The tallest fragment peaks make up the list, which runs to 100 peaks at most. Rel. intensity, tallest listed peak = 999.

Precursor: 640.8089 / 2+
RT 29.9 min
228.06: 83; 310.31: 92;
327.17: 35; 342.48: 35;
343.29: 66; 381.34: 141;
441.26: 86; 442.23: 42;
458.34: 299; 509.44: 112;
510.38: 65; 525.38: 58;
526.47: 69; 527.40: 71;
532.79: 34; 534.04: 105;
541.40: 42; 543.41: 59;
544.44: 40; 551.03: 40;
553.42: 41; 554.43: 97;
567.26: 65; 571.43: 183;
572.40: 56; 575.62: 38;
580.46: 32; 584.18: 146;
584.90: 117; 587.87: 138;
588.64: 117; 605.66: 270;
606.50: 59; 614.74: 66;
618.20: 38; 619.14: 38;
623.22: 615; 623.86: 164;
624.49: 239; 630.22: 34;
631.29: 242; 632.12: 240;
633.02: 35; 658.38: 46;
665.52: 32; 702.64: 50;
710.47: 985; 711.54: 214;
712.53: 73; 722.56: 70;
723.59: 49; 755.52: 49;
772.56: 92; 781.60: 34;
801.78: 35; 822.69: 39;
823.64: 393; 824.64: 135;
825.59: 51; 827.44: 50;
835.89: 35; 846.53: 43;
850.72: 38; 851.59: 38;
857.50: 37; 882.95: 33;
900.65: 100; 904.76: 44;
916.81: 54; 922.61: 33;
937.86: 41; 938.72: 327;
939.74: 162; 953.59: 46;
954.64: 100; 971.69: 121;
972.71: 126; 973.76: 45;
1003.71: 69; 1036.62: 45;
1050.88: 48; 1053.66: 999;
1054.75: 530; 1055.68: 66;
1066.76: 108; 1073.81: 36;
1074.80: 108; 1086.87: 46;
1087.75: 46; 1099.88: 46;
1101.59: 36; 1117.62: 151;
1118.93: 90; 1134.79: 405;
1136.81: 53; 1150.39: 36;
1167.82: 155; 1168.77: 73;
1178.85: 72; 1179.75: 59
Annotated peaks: {"y2": 310.31, "y3": 381.34, "y4": 509.44, "y5": 623.22, "y6": 710.47, "y7": 823.64, "y8": 938.72, "y9": 1053.66, "y10": 1167.82, "b2": 228.06, "b3": 343.29, "b4": 458.34, "b5": 571.43, "b6": 658.38, "b7": 772.56, "b8": 900.65, "b9": 971.69, "b10": 1134.79, "y9-NH3": 1036.62, "b4-NH3": 441.26, "b5-H2O": 553.42, "b5-NH3": 554.43, "b7-NH3": 755.52, "b9-H2O": 953.59, "b9-NH3": 954.64, "b10-NH3": 1117.62, "b5 M+1": 572.40, "y6 M+1": 711.54, "y7 M+1": 824.64, "y8 M+1": 939.74, "y9 M+1": 1054.75, "y10 M+1": 1168.77}
Leading candidate: INDDLSNQAYK
Probability correct: 99%
Calculated monoisotopic mass: 1279.6044 Da; Mass error: -0.9 ppm; Explained intensity: 60%; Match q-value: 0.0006; Protein match: Glucose-6-phosphate isomerase (pgi, Q6MTA3); Peptide ends: one end was not made by the enzyme

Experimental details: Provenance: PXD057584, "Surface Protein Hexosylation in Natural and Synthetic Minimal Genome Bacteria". Species listed for the study: Mycoplasmoides genitalium G37 and Mycoplasma mycoides subsp. capri str. GM12. Sample details: strain: JCVI-Syn3A; material: membrane-enriched cell fraction; genotype: synthetic minimal genome; medium: SP4 medium with 3 mg/mL maltose; time: stationary phase; extract: trypsin/Lys-C digest, C18 cleanup. Digestion: trypsin. The measurements were made on LTQ Orbitrap Velos Pro. Fragment tolerance: 0.5 m/z.